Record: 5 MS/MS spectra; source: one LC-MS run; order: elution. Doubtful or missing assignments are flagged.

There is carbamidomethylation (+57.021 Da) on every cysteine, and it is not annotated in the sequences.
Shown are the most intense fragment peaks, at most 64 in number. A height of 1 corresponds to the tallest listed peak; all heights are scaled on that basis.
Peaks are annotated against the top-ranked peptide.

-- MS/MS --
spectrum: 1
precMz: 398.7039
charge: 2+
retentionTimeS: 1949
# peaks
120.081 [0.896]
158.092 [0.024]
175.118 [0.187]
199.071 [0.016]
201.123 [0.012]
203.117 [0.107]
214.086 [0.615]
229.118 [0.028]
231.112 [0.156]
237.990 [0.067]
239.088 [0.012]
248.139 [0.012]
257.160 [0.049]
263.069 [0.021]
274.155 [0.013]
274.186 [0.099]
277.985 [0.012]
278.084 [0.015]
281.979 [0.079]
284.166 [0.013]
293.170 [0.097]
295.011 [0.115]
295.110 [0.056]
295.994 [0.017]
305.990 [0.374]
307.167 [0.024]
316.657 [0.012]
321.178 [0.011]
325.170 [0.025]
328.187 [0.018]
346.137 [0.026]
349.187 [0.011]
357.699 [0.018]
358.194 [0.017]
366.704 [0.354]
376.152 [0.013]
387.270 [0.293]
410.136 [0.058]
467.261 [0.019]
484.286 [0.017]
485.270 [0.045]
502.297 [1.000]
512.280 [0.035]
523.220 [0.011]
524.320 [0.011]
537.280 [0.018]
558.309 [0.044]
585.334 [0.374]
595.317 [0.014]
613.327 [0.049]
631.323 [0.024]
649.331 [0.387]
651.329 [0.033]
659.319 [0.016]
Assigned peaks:
mz,ion
120.081,F immonium
158.092,y1-NH3
175.118,y1
201.123,internal DL-CO
229.118,internal DL
231.112,b2-CH4SO
257.160,y2-NH3
263.069,internal M(+15.99)D
274.186,y2
293.170,y5-CH4SO^2
295.110,b2
316.657,y5-NH3^2
325.170,y5^2
328.187,internal DLV
346.137,b3-CH4SO
366.704,precursor-CH4SO^2
376.152,internal M(+15.99)DL
387.270,y3
410.136,b3
484.286,y4-H2O
485.270,y4-NH3
502.297,y4
523.220,b4
585.334,y5-CH4SO
631.323,y5-H2O
649.331,y5
Peptide call: FM(+15.99)DLVR 0.99
Mods: oxidation on M2
Monoisotopic mass: 795.3949 Da
Order not shown by the fragments: none

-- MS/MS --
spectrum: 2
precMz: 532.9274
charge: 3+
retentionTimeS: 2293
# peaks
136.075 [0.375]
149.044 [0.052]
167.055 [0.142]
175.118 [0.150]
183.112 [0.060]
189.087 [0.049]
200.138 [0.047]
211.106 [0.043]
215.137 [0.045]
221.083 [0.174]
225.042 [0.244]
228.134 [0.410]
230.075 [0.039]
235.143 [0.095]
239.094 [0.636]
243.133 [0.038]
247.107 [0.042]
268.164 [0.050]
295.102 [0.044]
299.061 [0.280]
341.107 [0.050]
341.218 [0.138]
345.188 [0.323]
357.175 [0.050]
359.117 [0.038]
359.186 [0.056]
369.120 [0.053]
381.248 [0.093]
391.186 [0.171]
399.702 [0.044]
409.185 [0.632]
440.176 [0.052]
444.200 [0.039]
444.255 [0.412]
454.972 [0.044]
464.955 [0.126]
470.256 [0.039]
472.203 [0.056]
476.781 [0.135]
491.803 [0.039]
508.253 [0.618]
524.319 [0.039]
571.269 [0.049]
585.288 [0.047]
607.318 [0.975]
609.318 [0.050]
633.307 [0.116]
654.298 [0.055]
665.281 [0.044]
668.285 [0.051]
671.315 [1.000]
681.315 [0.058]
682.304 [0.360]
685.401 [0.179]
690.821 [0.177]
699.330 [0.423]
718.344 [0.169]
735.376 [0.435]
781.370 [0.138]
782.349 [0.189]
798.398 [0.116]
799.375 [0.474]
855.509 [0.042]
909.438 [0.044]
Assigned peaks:
mz,ion
136.075,Y immonium
175.118,y1
200.138,a2
211.106,b2-NH3
215.137,internal LE-CO
228.134,b2
230.075,internal DN
243.133,internal LE
341.107,internal EDN-H2O
341.218,b3
345.188,y3-CH4SO
357.175,internal NLE
359.117,internal EDN
391.186,y6-H2O^2
409.185,y3
444.255,y4-CH4SO
470.256,b4
472.203,internal NLED
508.253,y4
585.288,b5
607.318,y5-CH4SO
671.315,y5
681.315,b6-H2O
682.304,b6-NH3
699.330,b6
735.376,y6-CH4SO
781.370,b7-NH3
782.349,y6-NH3
798.398,b7
799.375,y6
909.438,b8-NH3
Peptide call: INLEDNVQYVSM(+15.99)R 0.99
Mods: oxidation on M12
Monoisotopic mass: 1595.7614 Da
Order not shown by the fragments: I1-N2, S11-M12

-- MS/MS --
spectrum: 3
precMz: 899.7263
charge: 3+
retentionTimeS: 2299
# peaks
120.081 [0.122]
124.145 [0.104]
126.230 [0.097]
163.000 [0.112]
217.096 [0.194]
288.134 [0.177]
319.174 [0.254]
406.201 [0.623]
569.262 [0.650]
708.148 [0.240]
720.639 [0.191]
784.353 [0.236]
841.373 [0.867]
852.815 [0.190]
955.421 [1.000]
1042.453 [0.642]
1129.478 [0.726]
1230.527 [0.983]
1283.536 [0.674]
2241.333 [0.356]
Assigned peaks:
mz,ion
120.081,F immonium
217.096,b2-H2O
288.134,b3-H2O
319.174,y3
406.201,y4
569.262,y5
784.353,y7
841.373,y8
955.421,y9
1042.453,y10
1129.478,y11
1230.527,y12
1283.536,b13
Peptide call: FSASDLTNGADGM(+15.99)LATSSNGSQYSGSR 0.90
Mods: oxidation on M13
Monoisotopic mass: 2696.1620 Da
Order not shown by the fragments: F1-M13, L14-A15, S21-Q22, G25-R27

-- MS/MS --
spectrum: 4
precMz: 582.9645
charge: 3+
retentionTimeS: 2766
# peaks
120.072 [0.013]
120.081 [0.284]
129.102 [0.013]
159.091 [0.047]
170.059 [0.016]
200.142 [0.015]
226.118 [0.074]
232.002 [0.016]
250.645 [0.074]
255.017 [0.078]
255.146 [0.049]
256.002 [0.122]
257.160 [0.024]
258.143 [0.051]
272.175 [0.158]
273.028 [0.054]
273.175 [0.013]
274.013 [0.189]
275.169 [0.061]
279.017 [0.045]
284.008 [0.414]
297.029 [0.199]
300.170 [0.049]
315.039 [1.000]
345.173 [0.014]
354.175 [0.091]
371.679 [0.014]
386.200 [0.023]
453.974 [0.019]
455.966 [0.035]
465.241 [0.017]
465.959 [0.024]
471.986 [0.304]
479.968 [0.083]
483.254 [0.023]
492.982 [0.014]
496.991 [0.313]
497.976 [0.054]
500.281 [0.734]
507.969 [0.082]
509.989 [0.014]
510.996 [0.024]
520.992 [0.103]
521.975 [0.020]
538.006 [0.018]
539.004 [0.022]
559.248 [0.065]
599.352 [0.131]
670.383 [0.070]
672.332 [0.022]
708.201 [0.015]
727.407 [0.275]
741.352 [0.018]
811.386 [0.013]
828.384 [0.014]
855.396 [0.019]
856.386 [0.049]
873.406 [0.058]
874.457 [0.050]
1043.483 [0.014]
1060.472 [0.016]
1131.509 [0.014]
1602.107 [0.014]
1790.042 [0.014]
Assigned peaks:
mz,ion
120.081,F immonium
129.102,y1-H2O
159.091,W immonium
250.645,y4^2
257.160,y2-H2O
258.143,y2-NH3
272.175,a2
275.169,y2
300.170,b2
354.175,internal PQQ
386.200,y3-NH3
483.254,y4-NH3
500.281,y4
559.248,b5
599.352,y5
670.383,y6
672.332,b6
727.407,y7
741.352,b7-H2O
855.396,b8-H2O
856.386,b8-NH3
873.406,b8
1060.472,b10-NH3
1131.509,b11-NH3
Peptide call: WIGSDLSNFGAVPQQK 0.99
Mods: none
Monoisotopic mass: 1745.8737 Da
Order not shown by the fragments: W1-I2, G3-D5, S7-N8, P13-Q14, Q15-K16

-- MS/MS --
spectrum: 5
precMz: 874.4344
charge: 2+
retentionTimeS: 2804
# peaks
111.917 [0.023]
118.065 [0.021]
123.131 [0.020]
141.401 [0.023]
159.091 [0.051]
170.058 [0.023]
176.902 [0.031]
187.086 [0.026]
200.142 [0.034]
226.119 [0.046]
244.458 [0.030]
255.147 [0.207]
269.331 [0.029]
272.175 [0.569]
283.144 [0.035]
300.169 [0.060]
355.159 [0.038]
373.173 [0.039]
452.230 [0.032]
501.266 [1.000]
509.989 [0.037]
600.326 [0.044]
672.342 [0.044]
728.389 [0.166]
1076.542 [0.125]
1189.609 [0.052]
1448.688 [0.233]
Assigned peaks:
mz,ion
159.091,W immonium
226.119,internal PQ
272.175,a2
300.169,b2
355.159,internal PQQ(+0.98)
501.266,y4
600.326,y5
672.342,b6
728.389,y7
1076.542,y10
1189.609,y11
1448.688,y14
Peptide call: WIGSDLSNFGAVPQQ(+0.98)K 0.45; or WIGSDLSNFGAVPQ(+0.98)QK 0.40

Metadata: Taxonomy: Homo sapiens. The digestion used trypsin. The experiment used HCD for fragmentation.